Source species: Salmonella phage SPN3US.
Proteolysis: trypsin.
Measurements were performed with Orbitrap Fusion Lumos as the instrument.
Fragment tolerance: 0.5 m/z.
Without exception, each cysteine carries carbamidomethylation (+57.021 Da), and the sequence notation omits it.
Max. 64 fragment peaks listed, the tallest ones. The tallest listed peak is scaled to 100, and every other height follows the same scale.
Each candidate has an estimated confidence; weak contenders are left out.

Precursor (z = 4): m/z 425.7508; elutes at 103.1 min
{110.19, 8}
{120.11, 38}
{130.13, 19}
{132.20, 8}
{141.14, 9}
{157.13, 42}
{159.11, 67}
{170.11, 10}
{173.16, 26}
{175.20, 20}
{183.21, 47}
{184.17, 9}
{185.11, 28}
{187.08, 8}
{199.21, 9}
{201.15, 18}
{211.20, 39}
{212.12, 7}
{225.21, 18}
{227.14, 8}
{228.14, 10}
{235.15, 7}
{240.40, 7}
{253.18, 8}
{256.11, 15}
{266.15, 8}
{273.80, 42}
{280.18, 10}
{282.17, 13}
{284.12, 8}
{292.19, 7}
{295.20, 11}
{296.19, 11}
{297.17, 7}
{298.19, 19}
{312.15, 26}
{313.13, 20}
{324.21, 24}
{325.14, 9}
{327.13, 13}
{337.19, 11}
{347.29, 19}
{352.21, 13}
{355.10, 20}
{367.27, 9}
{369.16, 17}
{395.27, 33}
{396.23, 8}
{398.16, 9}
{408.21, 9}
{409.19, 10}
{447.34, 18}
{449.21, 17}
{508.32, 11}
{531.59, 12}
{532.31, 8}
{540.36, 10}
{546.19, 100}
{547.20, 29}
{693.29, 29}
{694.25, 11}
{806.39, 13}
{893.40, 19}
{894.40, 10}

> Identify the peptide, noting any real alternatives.
AILPILWSLFPHHR
Probability correct: 99%
Next best: n/a

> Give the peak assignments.
immonium H at 110.19 | immonium F at 120.11 | a2 or y1-H2O at 157.13 | immonium W at 159.11 | y1 at 175.20 | b2 at 185.11 | y3^2+ at 225.21 | y4^2+ at 273.80 | b3-H2O at 280.18 | b3 at 298.19 | y2 at 312.15 | y5^2+ at 347.29 | a4 at 367.27 | b4 at 395.27 | b4 M+1 at 396.23 | y7^2+ at 447.34 | y3 at 449.21 | b5 at 508.32 | y8^2+ at 540.36 | y4 at 546.19 | y4 M+1 at 547.20 | y5 at 693.29 | y5 M+1 at 694.25 | y6 at 806.39 | y7 at 893.40 | y7 M+1 at 894.40

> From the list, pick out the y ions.
y1, y2, y3, y4, y5, y6, y7 and y8.